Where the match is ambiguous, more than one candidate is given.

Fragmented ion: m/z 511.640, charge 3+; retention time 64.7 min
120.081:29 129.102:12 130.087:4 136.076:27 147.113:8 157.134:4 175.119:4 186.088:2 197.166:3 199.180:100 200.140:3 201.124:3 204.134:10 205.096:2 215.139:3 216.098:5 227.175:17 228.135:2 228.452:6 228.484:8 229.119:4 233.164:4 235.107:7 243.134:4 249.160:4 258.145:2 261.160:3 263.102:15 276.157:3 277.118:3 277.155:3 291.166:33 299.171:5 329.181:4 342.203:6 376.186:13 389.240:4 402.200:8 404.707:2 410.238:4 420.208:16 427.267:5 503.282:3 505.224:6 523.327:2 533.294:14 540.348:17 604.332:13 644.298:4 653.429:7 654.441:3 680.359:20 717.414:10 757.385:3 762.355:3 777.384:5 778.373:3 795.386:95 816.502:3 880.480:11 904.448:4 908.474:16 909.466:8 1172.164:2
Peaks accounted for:
147.113: y1 +K
276.157: y2 +E
389.240: y3 +L
503.282: y4 +N
604.332: y5 +T
717.414: y6 +L
880.480: y7 +Y
427.267: b4
540.348: b5 +L
653.429: b6 +L
816.502: b7 +Y
129.102: y1-H2O
130.087: y1-NH3
258.145: y2-H2O
410.238: b4-NH3
523.327: b5-NH3
136.076: imm Y
Best match: KLGQLLYLTNLEK
Estimated confidence: 0.99
Also possible: nothing close
Formula: C71H121N17O20
Calculated monoisotopic mass: 1531.8974 Da
Intensity explained: 21%
Bonds covered: 9 of 12
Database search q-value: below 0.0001
Protein: E3 ubiquitin-protein ligase SHPRH (SHPRH, Q149N8)
Location: 1406-1418
Protein's organism: Homo sapiens
Observed mass: 1531.898 Da
Order not shown by the fragments: K1-Q4
Likely also present: LIDFLESGK (2+, m/z 511.28): y2 204.134, b2 227.175, y3 291.166, b3 342.203, y4 420.208, y5 533.294, y6 680.359, y7 795.386, y8 908.474

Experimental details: The sample analysed here came from Homo sapiens. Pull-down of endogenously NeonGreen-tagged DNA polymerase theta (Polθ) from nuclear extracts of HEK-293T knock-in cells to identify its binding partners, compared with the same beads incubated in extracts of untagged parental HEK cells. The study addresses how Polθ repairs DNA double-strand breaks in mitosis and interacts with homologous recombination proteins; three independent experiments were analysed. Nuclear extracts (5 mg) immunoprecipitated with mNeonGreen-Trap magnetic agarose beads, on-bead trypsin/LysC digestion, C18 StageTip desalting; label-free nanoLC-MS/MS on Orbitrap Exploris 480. The sample: strain: HEK-293T; material: nuclear extract; extract: mNeonGreen-Trap immunoprecipitation. Digestion was done with trypsin. Instrument = Orbitrap Exploris 480; fragmentation = HCD.